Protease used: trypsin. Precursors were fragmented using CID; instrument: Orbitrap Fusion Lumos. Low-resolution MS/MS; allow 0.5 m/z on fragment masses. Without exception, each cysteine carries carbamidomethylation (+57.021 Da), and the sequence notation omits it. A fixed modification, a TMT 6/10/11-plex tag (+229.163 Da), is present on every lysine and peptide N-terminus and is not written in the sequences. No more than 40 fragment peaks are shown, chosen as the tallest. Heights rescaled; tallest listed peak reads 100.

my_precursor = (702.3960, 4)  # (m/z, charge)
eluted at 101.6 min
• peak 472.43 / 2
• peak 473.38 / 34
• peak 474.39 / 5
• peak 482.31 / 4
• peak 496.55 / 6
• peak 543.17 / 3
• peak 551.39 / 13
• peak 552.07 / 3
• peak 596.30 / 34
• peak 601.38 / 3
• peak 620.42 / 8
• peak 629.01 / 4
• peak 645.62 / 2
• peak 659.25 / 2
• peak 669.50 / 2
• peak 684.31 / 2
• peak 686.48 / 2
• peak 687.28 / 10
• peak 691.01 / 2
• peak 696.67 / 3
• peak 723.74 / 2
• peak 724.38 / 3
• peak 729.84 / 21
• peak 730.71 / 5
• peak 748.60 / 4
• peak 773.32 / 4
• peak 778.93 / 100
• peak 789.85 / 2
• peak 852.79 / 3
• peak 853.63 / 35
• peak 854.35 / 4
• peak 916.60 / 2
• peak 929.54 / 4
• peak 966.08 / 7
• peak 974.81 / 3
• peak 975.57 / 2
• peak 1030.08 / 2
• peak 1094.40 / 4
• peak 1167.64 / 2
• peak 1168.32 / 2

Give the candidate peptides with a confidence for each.
GVFTKPIDSSSQPQQQFPK (prob. 0.99)

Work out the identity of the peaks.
{"473.38": "y(2)", "474.39": "y(2) isotope", "496.55": "b(5)++", "551.39": "y(7)++", "601.38": "b(7)++", "620.42": "y(3)", "748.60": "y(4)", "853.63": "b(12)++", "966.08": "b(14)++", "1094.40": "b(16)++"}